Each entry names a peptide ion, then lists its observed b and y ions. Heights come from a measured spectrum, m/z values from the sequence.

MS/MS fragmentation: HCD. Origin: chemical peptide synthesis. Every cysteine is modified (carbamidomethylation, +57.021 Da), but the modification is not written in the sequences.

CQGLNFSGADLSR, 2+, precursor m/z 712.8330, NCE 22
175.119	8 = y1
262.151	13 = y2
289.096	71 = b2
346.118	31 = b3
375.235	13 = y3
459.202	44 = b4
490.262	22 = y4
573.245	18 = b5
618.321	44 = y6
632.818	7 = y12++
705.353	88 = y7
720.313	25 = b6
807.345	10 = b7
852.421	56 = y8
935.404	4 = b9
966.464	100 = y9
1050.431	4 = b10
1079.548	18 = y10
1136.569	99 = y11
1163.515	4 = b11

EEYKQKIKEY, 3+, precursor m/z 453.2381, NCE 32
182.081	99 = y1
259.092	11 = b2
311.124	6 = y2
340.703	7 = y5++
439.219	81 = y3
468.779	84 = y7++
524.295	15 = b8++
550.311	76 = y8++
552.303	65 = y4
588.817	100 = b9++
614.832	20 = y9++
678.309	6 = b5
680.398	39 = y5
808.456	25 = y6
936.551	8 = y7

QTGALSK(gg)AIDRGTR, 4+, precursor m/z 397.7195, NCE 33
175.119	6 = y1
230.114	6 = b2
245.148	15 = y4++
287.135	1 = b3
302.662	6 = y5++
333.188	8 = y3
344.197	1 = y8+++
358.172	4 = b4
359.204	20 = y6++
373.207	5 = y9+++
394.722	100 = y7++
410.902	2 = y10+++
471.256	2 = b5
487.271	13 = y13+++
489.289	7 = y4
515.791	16 = y8++
559.307	53 = y9++
615.849	18 = y10++
651.368	5 = y11++
679.879	4 = y12++

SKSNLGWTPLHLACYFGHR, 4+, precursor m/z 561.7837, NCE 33
175.119	31 = y1
185.103	3 = y3++
216.134	20 = b2
258.638	11 = y4++
312.178	5 = y2
369.199	70 = y3
387.201	3 = b7++
417.209	18 = b4
455.703	3 = y7++
457.564	12 = y11+++
512.245	5 = y8++
516.268	43 = y4
530.293	15 = b5
580.775	79 = y9++
587.315	20 = b6
611.322	4 = b11++
637.317	15 = y10++
667.864	5 = b12++
679.331	23 = y5
685.843	100 = y11++
703.383	5 = b13++
736.367	35 = y12++
773.394	20 = b7
783.398	9 = b14++
829.406	4 = y13++
839.362	30 = y6
857.917	24 = y14++
874.442	4 = b8
910.399	62 = y7
914.459	3 = y15++
1023.483	46 = y8
1160.542	15 = y9
1273.626	5 = y10
1370.679	3 = y11

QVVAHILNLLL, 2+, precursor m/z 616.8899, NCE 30
132.102	18 = y1
228.134	26 = b2
245.186	52 = y2
324.695	7 = b6++
327.203	3 = b3
358.270	2 = y3
381.237	8 = b7++
398.240	1 = b4
438.259	100 = b8++
494.801	32 = b9++
535.299	11 = b5
551.343	2 = b10++
648.383	28 = b6
761.467	30 = b7
875.510	68 = b8
906.577	3 = y8
988.594	76 = b9
1005.646	6 = y9
1101.678	4 = b10

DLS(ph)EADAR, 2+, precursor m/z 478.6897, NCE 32
175.119	11 = y1
229.118	14 = b2
246.156	100 = y2
361.183	18 = y3
396.117	2 = b3
432.220	45 = y4
561.263	22 = y5
728.261	15 = y6

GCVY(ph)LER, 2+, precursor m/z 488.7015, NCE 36
175.119	44 = y1
218.059	44 = b2
304.162	16 = y2
317.128	2 = b3
380.175	5 = y5++
417.246	25 = y3
460.191	4 = y6++
660.275	100 = y4
759.344	97 = y5

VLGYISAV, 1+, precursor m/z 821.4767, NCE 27
189.123	7 = y2
213.160	23 = b2
270.181	37 = b3
276.155	11 = y3
389.239	15 = y4
433.245	100 = b4
546.329	29 = b5
552.303	3 = y5
609.324	3 = y6
633.361	7 = b6
704.398	13 = b7
722.408	3 = y7

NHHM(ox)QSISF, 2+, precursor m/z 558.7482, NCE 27
166.086	29 = y1
252.109	7 = b2
253.118	100 = y2
332.635	18 = b5++
366.202	4 = y3
376.151	79 = b6++
389.168	10 = b3
432.693	35 = b7++
433.197	15 = y7++
476.209	71 = b8++
536.203	7 = b4
581.293	2 = y5
664.262	18 = b5
751.294	26 = b6
864.378	41 = b7
865.387	17 = y7
951.410	8 = b8

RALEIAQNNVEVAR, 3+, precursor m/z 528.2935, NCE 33
175.119	16 = y1
228.146	1 = b2
246.156	15 = y2
292.182	3 = b5++
327.700	11 = b6++
341.230	8 = b3
345.224	30 = y3
391.730	1 = b7++
448.751	4 = b8++
470.272	86 = b4
474.267	97 = y4
505.773	8 = b9++
573.336	46 = y5
583.356	100 = b5
654.393	67 = b6
687.378	27 = y6
782.452	35 = b7
801.421	43 = y7
896.495	10 = b8
929.480	12 = y8
1000.517	4 = y9
1010.538	13 = b9

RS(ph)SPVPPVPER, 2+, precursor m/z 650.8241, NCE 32
175.119	53 = y1
324.107	35 = b2
347.698	11 = y6++
401.214	37 = y3
411.139	6 = b3
597.336	13 = y5
607.260	52 = b5
694.388	100 = y6
890.509	73 = y8
900.434	27 = b8
977.541	57 = y9
1126.529	12 = b10
1144.540	5 = y10

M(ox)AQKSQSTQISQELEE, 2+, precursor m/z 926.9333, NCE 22
148.060	2 = y1
219.080	5 = b2
277.103	13 = y2
347.138	11 = b3
390.187	20 = y3
475.233	7 = b4
503.735	4 = b9++
519.230	20 = y4
560.277	8 = b10++
562.265	6 = b5
603.793	4 = b11++
647.288	14 = y5
667.822	10 = b12++
690.324	22 = b6
732.343	100 = b13++
734.320	45 = y6
777.356	11 = b7
788.885	54 = b14++
817.897	6 = y14++
847.404	14 = y7
853.416	74 = y15++
878.404	15 = b8
975.463	10 = y8
1006.462	21 = b9
1076.511	5 = y9
1119.546	64 = b10
1163.543	6 = y10
1206.578	14 = b11
1291.601	2 = y11
1334.637	12 = b12
1378.633	3 = y12
1463.679	12 = b13
1506.728	3 = y13
1576.764	5 = b14